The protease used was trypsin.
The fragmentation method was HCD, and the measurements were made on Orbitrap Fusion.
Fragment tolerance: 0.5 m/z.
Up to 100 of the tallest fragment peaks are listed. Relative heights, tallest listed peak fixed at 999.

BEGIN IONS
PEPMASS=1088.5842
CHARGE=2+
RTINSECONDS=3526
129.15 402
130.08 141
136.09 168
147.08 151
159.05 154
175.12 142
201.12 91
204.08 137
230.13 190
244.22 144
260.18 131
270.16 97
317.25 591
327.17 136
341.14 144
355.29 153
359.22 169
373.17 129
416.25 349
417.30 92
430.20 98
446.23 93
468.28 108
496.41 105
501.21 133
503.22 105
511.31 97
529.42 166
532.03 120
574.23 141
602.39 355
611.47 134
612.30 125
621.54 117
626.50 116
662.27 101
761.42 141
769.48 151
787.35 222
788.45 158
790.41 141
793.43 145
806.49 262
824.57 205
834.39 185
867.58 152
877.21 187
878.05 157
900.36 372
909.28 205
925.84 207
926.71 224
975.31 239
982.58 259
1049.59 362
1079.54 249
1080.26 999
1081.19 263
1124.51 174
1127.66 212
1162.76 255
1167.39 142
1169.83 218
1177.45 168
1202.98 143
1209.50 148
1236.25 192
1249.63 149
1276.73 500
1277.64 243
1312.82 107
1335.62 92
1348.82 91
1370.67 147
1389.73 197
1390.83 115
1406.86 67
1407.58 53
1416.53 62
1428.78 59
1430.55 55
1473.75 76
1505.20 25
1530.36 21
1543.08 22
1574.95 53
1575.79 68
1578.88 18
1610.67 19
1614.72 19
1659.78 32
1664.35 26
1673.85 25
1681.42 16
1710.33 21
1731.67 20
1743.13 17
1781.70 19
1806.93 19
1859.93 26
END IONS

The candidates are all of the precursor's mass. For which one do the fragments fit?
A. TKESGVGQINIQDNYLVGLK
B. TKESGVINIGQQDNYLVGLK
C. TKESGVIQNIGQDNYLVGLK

(A)
The b and y ions that match come to 24 for A, 20 for B and 19 for C.

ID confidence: 99%
Ions assigned:
147.08 → y1
260.18 → y2
317.25 → y3
416.25 → y4
529.42 → y5
806.49 → y7
1049.59 → y9
1162.76 → y10
1276.73 → y11
1389.73 → y12
1574.95 → y14
1673.85 → y15
230.13 → b2
359.22 → b3
446.23 → b4
503.22 → b5
602.39 → b6
787.35 → b8
900.36 → b9
1127.66 → b11
1370.67 → b13
824.57 → b15^2+
1859.93 → b17
129.15 → y1-H2O
511.31 → y5-H2O
341.14 → b3-H2O
769.48 → b8-H2O
1079.54 → parent-H2O^2+
136.09 → immonium Y
417.30 → y4 isotope
1277.64 → y11 isotope
1390.83 → y12 isotope